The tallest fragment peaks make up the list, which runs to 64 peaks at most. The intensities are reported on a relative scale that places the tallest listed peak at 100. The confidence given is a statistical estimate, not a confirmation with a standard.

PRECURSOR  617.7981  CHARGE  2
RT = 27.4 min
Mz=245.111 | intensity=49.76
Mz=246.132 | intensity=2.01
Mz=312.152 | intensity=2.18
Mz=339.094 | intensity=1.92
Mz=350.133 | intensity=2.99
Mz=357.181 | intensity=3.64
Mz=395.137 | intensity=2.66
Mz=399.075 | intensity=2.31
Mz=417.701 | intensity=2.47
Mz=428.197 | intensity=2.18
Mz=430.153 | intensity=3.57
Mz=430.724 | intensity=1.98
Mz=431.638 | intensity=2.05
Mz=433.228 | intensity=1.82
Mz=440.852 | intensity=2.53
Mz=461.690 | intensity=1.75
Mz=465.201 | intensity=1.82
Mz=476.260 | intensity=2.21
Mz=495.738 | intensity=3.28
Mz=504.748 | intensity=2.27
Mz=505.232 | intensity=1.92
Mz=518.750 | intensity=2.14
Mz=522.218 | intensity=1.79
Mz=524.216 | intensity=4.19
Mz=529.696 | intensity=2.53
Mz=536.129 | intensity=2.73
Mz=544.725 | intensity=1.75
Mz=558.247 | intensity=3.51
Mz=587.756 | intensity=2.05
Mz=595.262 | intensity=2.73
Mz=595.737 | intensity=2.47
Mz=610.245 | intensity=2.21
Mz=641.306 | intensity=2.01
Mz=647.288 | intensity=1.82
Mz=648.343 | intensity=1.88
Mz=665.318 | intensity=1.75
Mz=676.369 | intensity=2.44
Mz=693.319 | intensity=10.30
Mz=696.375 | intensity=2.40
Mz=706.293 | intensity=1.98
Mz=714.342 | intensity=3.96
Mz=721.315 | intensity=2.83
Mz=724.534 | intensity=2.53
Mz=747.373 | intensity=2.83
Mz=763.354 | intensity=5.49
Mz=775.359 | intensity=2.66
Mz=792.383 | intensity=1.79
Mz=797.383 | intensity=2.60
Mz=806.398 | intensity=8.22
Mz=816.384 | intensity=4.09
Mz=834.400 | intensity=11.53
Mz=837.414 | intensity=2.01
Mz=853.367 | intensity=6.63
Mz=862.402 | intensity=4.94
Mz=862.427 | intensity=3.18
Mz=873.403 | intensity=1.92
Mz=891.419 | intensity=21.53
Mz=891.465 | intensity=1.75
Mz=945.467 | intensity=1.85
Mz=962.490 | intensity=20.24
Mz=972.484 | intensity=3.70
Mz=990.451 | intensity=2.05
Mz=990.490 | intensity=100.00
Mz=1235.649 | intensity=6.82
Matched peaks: {"y2": 245.111, "internal ADY": 350.133, "b7 2+": 417.701, "b5": 558.247, "a6": 693.319, "b6": 721.315, "y7": 792.383, "a7": 806.398, "b7-H2O": 816.384, "b7": 834.400, "b8-H2O": 873.403, "b8": 891.419, "a9": 962.490, "b9-H2O": 972.484, "b9": 990.490}
Leading candidate: KDQADYIGVPE
Match confidence: almost certain
Close rivals: n/a
Modifications: none; Elemental formula: C54H83N13O20; Monoisotopic mass: 1233.5877 Da; Error: -4.9 ppm; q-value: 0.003; Peptide ends: one end was not made by the enzyme; Stretches of unproven order: K1-A4, P10-E11

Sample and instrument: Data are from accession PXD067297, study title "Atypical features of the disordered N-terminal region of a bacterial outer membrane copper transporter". Source species: Caulobacter vibrioides NA1000. Sample details: strain: NA1000; medium: PYE. Proteolysis: trypsin. Instrument of acquisition: timsTOF Pro.